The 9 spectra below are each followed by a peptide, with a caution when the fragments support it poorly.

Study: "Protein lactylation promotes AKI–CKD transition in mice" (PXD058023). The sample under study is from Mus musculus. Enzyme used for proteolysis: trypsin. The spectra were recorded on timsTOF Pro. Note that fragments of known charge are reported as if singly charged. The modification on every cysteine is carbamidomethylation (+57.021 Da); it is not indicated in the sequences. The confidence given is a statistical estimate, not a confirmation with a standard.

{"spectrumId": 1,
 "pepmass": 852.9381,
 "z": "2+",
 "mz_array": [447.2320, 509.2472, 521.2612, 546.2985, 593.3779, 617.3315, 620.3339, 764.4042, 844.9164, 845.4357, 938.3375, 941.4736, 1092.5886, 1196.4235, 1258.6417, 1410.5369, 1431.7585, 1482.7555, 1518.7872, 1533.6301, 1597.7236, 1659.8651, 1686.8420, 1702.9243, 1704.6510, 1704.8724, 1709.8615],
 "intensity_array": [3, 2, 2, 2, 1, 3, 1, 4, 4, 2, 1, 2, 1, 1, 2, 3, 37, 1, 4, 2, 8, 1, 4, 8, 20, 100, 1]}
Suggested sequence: WSPLENK(+86.04)FAVGSGAR - 90%
Modifications: hydroxyisobutyrylation on K7 | Precursor error: -0.9 ppm | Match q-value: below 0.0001 | Protein match: Actin-related protein 2/3 complex subunit 1A (Arpc1a, Q9R0Q6) | Precursor neutral mass: 1703.862 Da
Annotated peaks: 447.2320: y(5), 546.2985: y(6), 617.3315: y(7), 764.4042: y(8), 941.4736: b(7), 1092.5886: y(10), 1258.6417: b(10), 1431.7585: y(13), 1518.7872: y(14), 1704.8724: precursor

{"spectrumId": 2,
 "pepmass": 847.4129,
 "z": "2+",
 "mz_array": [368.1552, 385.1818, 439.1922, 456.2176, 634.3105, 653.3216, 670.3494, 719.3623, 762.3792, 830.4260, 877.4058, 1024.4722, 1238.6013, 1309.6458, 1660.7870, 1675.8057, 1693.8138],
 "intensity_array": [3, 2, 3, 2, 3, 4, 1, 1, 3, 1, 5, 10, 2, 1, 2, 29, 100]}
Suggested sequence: QQQAK(+86.04)FDQCVLDK - 90%
Modifications: hydroxyisobutyrylation on K5 | Precursor error: -1.7 ppm | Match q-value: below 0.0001 | Protein match: NADH dehydrogenase [ubiquinone] 1 alpha subcomplex subunit 8 (Ndufa8, Q9DCJ5) | Precursor neutral mass: 1692.811 Da
Annotated peaks: 368.1552: b(3)-NH3, 385.1818: b(3), 439.1922: b(4)-NH3, 456.2176: b(4), 653.3216: b(5)-NH3, 670.3494: b(5), 762.3792: y(6), 877.4058: y(7), 1024.4722: y(8), 1238.6013: y(9), 1309.6458: y(10), 1693.8138: precursor

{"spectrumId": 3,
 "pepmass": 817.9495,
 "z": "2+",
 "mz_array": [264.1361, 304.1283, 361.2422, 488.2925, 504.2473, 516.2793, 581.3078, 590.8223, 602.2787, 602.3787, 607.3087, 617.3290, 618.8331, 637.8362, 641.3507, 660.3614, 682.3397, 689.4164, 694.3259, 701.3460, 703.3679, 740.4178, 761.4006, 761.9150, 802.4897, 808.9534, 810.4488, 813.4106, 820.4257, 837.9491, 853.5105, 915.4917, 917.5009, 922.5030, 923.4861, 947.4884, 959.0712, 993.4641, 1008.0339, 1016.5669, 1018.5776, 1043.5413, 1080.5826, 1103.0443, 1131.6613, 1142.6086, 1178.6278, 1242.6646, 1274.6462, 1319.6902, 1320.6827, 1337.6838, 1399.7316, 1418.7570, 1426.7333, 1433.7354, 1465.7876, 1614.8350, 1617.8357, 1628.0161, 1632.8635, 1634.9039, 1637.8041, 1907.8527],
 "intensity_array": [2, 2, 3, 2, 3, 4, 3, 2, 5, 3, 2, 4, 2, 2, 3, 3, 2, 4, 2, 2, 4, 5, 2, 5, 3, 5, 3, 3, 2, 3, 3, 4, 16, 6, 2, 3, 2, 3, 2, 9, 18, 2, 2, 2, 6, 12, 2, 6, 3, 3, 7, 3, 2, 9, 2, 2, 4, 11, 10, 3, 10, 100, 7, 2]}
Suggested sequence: IGEGFLTDLSQLK(+86.04)K - 30%; IGEGFLTDLSQLKK(+86.04) - 5%; another sequence or form - 65%
These differ only in where the modification sits.
Precursor neutral mass: 1633.884 Da
Annotated peaks for the leading candidate: 361.2422: y(2), 504.2473: b(5), 602.3787: y(4), 617.3290: b(6), 689.4164: y(5), 761.4006: y(13)++, 802.4897: y(6), 808.9534: precursor-H2O++, 1018.5776: y(8), 1131.6613: y(9), 1274.6462: b(12)

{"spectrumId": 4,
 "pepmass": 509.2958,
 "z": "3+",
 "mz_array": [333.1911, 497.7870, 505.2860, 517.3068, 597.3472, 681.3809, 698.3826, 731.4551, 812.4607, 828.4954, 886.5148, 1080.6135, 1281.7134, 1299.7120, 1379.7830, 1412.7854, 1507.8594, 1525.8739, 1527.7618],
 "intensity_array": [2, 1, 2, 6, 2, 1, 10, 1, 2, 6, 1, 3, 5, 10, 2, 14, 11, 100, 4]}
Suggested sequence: ILREEGPK(+86.04)ALWK - 90%
Modifications: hydroxyisobutyrylation on K8 | Precursor error: -0.6 ppm | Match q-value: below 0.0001 | Protein match: Electrogenic aspartate/glutamate antiporter SLC25A13, mitochondrial (Slc25a13, Q9QXX4) | Precursor neutral mass: 1524.866 Da
Annotated peaks: 333.1911: y(2), 505.2860: b(8)++, 517.3068: y(4), 597.3472: b(10)++, 681.3809: b(11)-H2O++, 698.3826: b(6), 828.4954: y(6), 1080.6135: b(9), 1299.7120: y(10), 1412.7854: y(11), 1525.8739: precursor

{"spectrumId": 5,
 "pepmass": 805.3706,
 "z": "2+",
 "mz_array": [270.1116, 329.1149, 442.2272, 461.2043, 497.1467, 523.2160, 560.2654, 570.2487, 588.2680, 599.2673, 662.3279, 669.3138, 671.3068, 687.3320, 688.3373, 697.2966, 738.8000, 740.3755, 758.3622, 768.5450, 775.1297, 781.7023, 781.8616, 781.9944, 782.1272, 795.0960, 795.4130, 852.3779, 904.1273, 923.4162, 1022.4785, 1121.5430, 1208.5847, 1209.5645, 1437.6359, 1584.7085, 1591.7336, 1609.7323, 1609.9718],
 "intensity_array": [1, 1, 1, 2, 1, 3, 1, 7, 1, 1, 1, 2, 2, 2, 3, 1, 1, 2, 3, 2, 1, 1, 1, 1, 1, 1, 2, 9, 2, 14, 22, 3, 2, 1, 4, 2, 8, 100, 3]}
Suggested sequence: ATNDSVVADK(+86.04)SCEK - 90%
Modifications: hydroxyisobutyrylation on K10 | Precursor error: -2.2 ppm | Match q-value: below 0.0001 | Protein match: Proteasome subunit beta type-10 (Psmb10, O35955) | Precursor neutral mass: 1608.727 Da
Annotated peaks: 270.1116: b(3)-NH3, 523.2160: y(4), 560.2654: a(6), 570.2487: b(6)-H2O, 588.2680: b(6), 669.3138: b(7)-H2O, 687.3320: b(7), 758.3622: b(8), 852.3779: y(6), 923.4162: y(7), 1022.4785: y(8), 1121.5430: y(9), 1208.5847: y(10), 1437.6359: y(12), 1609.7323: precursor

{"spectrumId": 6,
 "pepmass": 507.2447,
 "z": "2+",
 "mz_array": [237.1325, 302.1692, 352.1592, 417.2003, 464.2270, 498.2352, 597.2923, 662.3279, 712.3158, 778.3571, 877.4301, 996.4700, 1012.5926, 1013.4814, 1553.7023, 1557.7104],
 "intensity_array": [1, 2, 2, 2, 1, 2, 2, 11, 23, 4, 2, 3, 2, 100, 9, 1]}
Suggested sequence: SK(+86.04)DFSSEK - 40%; another sequence or form - 60%
Precursor neutral mass: 1012.475 Da
Annotated peaks: 302.1692: b(2), 417.2003: b(3), 498.2352: precursor-H2O++, 597.2923: y(5), 712.3158: y(6), 1013.4814: precursor

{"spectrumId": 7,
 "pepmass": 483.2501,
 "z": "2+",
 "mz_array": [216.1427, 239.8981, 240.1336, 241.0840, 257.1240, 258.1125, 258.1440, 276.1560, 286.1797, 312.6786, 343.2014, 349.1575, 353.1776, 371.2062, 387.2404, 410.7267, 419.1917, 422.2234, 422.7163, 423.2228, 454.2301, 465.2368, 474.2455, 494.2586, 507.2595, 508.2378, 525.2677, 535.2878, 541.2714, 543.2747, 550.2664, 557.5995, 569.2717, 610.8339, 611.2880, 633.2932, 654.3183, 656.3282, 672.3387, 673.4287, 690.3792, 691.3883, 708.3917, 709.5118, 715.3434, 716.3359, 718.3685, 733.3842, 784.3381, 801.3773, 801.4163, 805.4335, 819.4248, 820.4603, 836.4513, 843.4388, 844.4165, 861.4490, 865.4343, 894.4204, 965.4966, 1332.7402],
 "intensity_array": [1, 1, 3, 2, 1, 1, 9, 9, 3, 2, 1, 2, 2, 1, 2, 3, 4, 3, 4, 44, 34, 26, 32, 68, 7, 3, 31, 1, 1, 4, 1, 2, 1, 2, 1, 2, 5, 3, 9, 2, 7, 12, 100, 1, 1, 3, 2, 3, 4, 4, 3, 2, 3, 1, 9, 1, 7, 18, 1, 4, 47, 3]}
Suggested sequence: EQK(+86.04)AFEK - 90%
Modifications: hydroxyisobutyrylation on K3 | Precursor error: -0.9 ppm | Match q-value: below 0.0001 | Protein match: Coatomer subunit zeta-1 (Copz1, P61924) | Precursor neutral mass: 964.486 Da
Annotated peaks: 241.0840: b(2)-NH3, 258.1125: b(2), 258.1440: y(2)-H2O, 276.1560: y(2), 423.2228: y(3), 454.2301: b(3)-H2O, 474.2455: precursor-H2O++, 494.2586: y(4), 525.2677: b(4)-H2O, 543.2747: b(4), 672.3387: b(5)-H2O, 690.3792: y(5)-H2O, 708.3917: y(5), 801.3773: b(6)-H2O, 819.4248: y(6)-NH3, 836.4513: y(6), 965.4966: precursor

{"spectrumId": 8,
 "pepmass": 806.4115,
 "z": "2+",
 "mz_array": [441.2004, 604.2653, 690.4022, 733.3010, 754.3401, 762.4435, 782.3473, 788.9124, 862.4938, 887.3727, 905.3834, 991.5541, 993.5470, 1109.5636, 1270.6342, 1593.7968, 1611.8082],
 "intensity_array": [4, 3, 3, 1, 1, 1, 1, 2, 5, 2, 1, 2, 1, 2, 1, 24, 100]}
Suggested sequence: QK(+86.04)DYETATLSEIK - 40%; another sequence or form - 60%
Precursor neutral mass: 1610.808 Da
Annotated peaks: 441.2004: b(3)-NH3, 604.2653: b(4)-NH3, 690.4022: y(6), 733.3010: b(5)-NH3, 862.4938: y(8), 905.3834: b(7)-NH3, 1611.8082: precursor

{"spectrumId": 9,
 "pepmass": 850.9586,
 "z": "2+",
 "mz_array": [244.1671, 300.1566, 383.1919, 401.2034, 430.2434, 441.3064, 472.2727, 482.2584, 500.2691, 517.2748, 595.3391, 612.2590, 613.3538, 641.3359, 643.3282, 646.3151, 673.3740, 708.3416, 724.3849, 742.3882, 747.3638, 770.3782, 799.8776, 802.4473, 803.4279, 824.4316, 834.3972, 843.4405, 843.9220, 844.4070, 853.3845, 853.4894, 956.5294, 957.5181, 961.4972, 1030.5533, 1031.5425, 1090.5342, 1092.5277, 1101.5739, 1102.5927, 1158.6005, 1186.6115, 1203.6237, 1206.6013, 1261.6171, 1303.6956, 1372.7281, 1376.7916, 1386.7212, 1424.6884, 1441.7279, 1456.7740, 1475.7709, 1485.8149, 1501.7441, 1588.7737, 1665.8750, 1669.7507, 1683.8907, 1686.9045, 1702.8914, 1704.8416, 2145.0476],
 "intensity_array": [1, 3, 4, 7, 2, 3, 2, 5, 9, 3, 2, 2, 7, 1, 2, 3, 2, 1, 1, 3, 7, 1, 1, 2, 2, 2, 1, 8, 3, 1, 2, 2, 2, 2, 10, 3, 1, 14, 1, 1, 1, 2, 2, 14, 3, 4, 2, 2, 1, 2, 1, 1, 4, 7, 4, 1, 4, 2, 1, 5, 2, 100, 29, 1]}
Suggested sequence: SQIK(+86.04)NEINIDTLAR - 40%; QLSRDSRQGQTSPIK - 20%; another sequence or form - 40%
The fragments do not clearly separate these candidates.
Precursor neutral mass: 1699.903 Da
Annotated peaks for the leading candidate: 802.4473: y(7), 1158.6005: y(10), 1372.7281: y(11), 1485.8149: y(12)